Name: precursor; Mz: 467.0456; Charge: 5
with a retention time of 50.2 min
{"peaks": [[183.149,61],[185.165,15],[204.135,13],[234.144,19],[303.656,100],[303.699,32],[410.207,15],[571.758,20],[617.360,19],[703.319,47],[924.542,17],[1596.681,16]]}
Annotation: y12++ at 703.319, b5 at 617.360, y2 at 234.144
Assignment: FKLVEVPITYHDRPEGSESK (60%)
Observed mass: 2330.192 Da

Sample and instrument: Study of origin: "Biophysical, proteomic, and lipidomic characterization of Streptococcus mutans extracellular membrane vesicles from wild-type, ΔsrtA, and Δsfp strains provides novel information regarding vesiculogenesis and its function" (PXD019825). Derived from Streptococcus mutans serotype C. The sample: material: cytoplasmic membrane; medium: Terleckyj defined medium; genotype: wild type. The proteins underwent trypsin digestion. MS/MS acquired on Q Exactive HF.